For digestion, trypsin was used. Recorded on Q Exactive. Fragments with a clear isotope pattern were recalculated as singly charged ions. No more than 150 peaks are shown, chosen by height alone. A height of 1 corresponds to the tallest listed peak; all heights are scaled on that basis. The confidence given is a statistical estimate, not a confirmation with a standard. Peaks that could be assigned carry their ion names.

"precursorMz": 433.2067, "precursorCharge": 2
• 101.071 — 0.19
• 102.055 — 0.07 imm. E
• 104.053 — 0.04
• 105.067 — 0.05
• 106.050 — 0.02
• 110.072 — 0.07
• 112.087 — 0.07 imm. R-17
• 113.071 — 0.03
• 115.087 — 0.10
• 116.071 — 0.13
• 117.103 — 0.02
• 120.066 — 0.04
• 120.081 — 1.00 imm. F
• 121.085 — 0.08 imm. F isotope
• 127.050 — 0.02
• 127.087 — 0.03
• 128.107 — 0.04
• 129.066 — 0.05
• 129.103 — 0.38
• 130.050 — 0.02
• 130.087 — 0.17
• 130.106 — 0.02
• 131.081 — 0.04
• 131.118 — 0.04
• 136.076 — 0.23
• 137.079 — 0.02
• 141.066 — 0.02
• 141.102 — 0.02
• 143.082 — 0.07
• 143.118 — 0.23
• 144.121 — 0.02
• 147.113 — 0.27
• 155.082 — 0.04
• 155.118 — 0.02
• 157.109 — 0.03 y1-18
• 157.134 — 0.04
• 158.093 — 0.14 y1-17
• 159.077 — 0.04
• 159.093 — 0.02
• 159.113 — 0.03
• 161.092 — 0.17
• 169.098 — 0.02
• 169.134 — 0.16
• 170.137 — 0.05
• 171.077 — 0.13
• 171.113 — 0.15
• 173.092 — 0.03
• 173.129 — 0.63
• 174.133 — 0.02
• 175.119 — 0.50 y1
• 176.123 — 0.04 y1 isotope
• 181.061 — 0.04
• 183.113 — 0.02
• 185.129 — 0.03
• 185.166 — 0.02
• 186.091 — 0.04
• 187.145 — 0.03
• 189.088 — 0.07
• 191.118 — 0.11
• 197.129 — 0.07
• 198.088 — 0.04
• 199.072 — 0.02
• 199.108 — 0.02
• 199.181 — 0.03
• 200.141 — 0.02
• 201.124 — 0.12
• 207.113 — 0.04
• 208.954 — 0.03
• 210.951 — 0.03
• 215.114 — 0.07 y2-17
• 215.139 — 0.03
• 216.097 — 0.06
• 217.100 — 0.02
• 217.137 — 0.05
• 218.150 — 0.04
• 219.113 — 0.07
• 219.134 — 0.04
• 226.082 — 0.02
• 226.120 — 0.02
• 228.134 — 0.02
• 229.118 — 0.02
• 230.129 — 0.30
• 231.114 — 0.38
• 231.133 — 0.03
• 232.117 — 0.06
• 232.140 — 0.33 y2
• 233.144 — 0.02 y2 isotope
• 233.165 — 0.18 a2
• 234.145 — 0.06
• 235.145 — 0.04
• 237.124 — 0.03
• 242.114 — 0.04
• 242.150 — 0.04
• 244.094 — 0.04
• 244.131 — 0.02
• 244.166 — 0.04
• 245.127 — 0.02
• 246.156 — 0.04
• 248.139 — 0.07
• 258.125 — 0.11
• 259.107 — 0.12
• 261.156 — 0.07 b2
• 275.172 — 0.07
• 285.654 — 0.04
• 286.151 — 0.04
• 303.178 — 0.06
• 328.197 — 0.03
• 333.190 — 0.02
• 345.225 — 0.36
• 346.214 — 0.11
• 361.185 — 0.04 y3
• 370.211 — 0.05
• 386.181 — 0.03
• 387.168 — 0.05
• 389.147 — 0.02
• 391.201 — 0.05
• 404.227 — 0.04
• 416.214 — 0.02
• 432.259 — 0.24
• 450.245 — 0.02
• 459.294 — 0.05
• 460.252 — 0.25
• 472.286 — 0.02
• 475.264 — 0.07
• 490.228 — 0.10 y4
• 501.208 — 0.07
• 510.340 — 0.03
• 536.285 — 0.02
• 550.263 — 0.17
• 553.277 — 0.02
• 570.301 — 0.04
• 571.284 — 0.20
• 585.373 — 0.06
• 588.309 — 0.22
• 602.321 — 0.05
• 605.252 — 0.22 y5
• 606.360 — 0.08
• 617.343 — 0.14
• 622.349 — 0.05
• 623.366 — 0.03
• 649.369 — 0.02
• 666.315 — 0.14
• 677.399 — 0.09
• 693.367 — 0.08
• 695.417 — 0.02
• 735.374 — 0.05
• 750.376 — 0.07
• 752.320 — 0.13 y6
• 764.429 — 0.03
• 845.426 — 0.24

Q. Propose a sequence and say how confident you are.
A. LFDEEGR - 99%

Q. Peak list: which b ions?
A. b2.